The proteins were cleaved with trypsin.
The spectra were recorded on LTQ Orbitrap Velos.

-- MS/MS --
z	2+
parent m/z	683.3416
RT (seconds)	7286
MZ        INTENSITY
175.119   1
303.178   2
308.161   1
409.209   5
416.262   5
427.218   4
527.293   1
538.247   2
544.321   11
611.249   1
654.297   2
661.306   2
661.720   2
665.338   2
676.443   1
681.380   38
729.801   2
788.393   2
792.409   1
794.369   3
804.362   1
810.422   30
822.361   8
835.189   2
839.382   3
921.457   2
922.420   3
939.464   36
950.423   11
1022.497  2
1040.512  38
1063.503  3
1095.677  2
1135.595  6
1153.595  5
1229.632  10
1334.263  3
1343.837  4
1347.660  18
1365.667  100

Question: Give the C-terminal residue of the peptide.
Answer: Arginine, written R.

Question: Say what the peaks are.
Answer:
1365.667  precursor
1040.512  y8
681.380  y5
939.464  y7
810.422  y6
544.321  y4
950.423  b8
822.361  b7
1135.595  y9-H2O
1153.595  y9
409.209  b4-H2O
416.262  y3
427.218  b4
794.369  a7
1063.503  b9
922.420  a8
538.247  b5-H2O
921.457  y7-H2O
1022.497  y8-H2O
303.178  y2
527.293  y4-NH3
175.119  y1
792.409  y6-H2O
308.161  b3-H2O

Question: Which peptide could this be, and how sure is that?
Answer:
- [Gln->pyro-Glu]-QTLTEEHQLQR	99%

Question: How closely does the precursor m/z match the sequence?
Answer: The error is +0.1 ppm, given a calculated m/z of 683.3415.

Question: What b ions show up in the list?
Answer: b4, b7, b8 and b9.

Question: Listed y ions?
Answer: y1, y2, y3, y4, y5, y6, y7, y8 and y9.